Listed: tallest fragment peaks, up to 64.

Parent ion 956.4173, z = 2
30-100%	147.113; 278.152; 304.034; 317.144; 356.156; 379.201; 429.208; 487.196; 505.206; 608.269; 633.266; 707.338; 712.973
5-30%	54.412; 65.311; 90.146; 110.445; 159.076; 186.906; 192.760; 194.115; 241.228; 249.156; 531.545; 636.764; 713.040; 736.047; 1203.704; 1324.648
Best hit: SAGTGMQC(cam)TPDVVNDTMK (confidence 99%)
Modified residues: carbamidomethylation on C8; Calculated monoisotopic mass: 1910.8172 Da; Mass error: +1.5 ppm; Intensity explained: 53%; From protein: Pyridoxal phosphate phosphatase phospho2 (CNAG_04236, J9VRU6); Position in protein: 40-57; Organism: Cryptococcus neoformans; Order not shown by the fragments: S1-A2, G3-T4, G5-M6, C8-V12, N14-D15
Peak identities: y1 = 147.113; b2 = 159.076; y2 = 278.152; b4 = 317.144; b5-H2O = 356.156; y3 = 379.201; b6-H2O = 487.196; b6 = 505.206; y5 = 608.269; b7 = 633.266; y6 = 707.338

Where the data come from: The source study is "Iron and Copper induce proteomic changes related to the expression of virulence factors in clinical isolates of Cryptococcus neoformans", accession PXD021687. The sample derives from Cryptococcus neoformans VNI. The sample: strain: clinical isolate 2807 (VNI); material: cytoplasmic protein extract of yeast cells; medium: minimal medium. The peptides result from digestion with trypsin. The measurements were made on Q Exactive HF.